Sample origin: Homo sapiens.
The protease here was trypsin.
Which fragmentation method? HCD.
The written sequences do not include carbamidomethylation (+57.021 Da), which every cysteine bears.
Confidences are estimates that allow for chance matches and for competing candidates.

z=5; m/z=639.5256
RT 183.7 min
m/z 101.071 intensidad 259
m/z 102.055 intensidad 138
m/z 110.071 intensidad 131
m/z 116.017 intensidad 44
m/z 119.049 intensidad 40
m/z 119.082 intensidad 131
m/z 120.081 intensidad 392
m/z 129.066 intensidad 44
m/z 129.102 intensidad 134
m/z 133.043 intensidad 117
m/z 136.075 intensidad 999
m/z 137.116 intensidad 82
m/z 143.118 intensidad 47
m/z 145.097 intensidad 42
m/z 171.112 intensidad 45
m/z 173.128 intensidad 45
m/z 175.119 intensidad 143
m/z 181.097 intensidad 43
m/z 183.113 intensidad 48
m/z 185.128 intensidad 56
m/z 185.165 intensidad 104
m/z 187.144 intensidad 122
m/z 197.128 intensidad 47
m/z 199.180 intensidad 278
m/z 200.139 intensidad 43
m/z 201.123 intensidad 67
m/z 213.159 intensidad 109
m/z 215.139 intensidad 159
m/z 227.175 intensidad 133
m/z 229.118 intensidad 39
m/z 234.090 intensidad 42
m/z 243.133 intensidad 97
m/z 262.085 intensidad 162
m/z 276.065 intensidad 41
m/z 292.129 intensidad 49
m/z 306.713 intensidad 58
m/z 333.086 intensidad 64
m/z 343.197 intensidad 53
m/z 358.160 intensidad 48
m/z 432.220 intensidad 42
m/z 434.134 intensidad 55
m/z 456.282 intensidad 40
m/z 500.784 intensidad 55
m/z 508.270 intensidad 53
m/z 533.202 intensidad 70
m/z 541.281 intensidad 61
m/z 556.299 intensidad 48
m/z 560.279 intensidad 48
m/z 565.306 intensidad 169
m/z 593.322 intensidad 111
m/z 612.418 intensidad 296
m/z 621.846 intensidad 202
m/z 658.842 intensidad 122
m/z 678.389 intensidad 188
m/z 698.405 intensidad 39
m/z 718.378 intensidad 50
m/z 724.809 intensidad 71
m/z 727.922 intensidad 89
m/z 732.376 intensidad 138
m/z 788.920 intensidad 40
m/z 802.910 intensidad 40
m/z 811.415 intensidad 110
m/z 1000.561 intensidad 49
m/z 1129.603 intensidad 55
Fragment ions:
- imm Q, 101.071
- imm E, 102.055
- imm C(cam), 133.043
- imm Y, 136.075
- y1, 175.119
- int. VL-CO, 185.165
- int. PV, 197.128
- int. LI-CO, 199.180
- y3-NH3++, 200.139
- int. LD-CO, 201.123
- int. VL, 213.159
- int. IE-CO, 215.139
- int. LI, 227.175
- int. LD, 229.118
- a2, 234.090
- int. IE, 243.133
- b2, 262.085
- int. DC, 276.065
- int. YQ, 292.129
- y5++, 306.713
- int. CGD, 333.086
- int. IED, 358.160
- b4, 434.134
- y8++, 500.784
- b5, 533.202
- y9-H2O++, 556.299
- y9++, 565.306
- y5, 612.418
- y10++, 621.846
- y11++, 678.389
- b13++, 724.809
- y12++, 727.922
- y8, 1000.561
- y9, 1129.603
Candidates, best first:
* TCGDVLDNLKGDCYQVLIEDCIPVLKR - fairly high, 90%
Calculated monoisotopic mass: 3192.5617 Da
Protein's organism: Homo sapiens